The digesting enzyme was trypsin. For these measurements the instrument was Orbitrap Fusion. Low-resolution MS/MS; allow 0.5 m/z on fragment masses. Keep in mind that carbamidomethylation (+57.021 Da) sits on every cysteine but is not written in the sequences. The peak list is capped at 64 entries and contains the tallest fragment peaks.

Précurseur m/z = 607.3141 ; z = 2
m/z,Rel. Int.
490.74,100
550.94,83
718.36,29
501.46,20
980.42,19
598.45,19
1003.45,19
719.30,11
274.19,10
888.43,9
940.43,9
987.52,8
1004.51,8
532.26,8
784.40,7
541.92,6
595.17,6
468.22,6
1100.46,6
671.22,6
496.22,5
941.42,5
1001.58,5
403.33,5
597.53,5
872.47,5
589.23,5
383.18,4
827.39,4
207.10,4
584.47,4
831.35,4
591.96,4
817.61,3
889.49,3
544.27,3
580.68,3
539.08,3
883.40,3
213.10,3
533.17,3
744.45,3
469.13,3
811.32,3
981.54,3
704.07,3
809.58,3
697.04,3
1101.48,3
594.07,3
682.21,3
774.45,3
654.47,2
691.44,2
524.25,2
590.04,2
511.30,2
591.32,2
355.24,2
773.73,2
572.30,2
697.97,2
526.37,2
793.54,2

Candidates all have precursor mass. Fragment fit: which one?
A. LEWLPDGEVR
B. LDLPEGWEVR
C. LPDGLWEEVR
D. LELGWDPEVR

It's C: LPDGLWEEVR. b and y ions matched: 7 for A, 8 for B, 14 for C and 6 for D.

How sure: 0.99
Marked peaks:
274.19 y2+
355.24 a4+
383.18 b4+
403.33 y3+
496.22 b5+
532.26 y4+
533.17 y4+ isotope
550.94 y9++
598.45 p-H2O++
718.36 y5+
719.30 y5+ isotope
811.32 b7+
831.35 y6+
888.43 y7+
889.49 y7+ isotope
940.43 b8+
941.42 b8+ isotope
1003.45 y8+
1004.51 y8+ isotope
1100.46 y9+
1101.48 y9+ isotope